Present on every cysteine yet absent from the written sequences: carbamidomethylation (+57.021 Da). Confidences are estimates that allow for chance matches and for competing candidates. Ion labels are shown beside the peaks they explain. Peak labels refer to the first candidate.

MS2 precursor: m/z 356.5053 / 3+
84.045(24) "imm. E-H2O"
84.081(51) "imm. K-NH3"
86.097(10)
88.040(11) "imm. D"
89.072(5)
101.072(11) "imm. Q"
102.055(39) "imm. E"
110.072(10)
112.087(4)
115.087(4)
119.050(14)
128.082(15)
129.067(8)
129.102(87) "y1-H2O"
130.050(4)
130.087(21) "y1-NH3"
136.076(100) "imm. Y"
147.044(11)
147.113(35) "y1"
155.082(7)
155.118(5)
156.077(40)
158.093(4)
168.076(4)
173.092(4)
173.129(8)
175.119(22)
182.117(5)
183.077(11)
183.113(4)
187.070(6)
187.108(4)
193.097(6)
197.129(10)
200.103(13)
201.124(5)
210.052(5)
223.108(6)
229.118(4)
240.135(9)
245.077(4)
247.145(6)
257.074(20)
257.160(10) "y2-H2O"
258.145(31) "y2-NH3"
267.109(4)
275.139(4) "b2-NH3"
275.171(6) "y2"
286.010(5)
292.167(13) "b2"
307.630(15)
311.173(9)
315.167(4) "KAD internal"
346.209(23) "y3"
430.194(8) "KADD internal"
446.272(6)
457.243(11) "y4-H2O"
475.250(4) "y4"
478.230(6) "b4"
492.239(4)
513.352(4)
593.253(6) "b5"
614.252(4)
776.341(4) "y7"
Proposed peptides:
#1 YKADDEAQK 99%
Mass error: +0.9 ppm
Matched intensity: 59%
Backbone bonds with an ion: 6 of 8
Protein match: Heat shock protein hsp-1 (hsp-1, P09446)
Species: Caenorhabditis elegans
Measured neutral mass: 1066.494 Da
Order not fixed by the main ion series: Y1-K2, A3-D4

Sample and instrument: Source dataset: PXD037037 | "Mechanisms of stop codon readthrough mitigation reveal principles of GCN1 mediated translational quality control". Species in the dataset: Caenorhabditis elegans and Homo sapiens. The peptides come from proteins digested with trypsin. Acquired on Q Exactive HF with HCD.